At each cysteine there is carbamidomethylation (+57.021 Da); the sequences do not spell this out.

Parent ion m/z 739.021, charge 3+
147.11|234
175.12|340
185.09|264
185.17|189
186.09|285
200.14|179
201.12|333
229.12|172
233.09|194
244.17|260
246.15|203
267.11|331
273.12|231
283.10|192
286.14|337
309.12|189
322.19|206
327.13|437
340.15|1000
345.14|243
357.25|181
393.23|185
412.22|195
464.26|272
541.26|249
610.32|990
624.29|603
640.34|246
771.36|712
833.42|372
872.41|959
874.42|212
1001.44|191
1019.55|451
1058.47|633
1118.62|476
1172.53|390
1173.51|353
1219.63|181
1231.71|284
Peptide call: ETNLTVSGQLNGETFCAAFR
Estimated confidence: 99%
Could also be: none
Mods: only the fixed ones; Cleavages seen: 11 of 19; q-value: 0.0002; From protein: Asparagine--tRNA ligase (asnS, A0A150WFH3); Precursor neutral mass: 2214.041 Da; Residues whose order the peaks leave open: E1-N3, L4-L10
Assignments: [(175.12, "y(1)"), (186.09, "internal GQ"), (201.12, "internal TV"), (273.12, "internal SGQ"), (322.19, "y(2)"), (327.13, "b(3)-H2O"), (345.14, "b(3)"), (393.23, "y(3)"), (464.26, "y(4)"), (541.26, "b(5)-H2O"), (624.29, "y(5)"), (640.34, "b(6)-H2O"), (771.36, "y(6)"), (872.41, "y(7)"), (1001.44, "y(8)"), (1058.47, "y(9)"), (1172.53, "y(10)")]

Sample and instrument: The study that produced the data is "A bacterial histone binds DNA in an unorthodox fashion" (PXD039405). Sample conditions: organism: Bdellovibrio bacteriovorus; material: cells; extract: whole cell extract; method: Q Exactive, HCD, 120 min gradient. Cleavage enzyme: trypsin. Tandem mass spectra were obtained by HCD.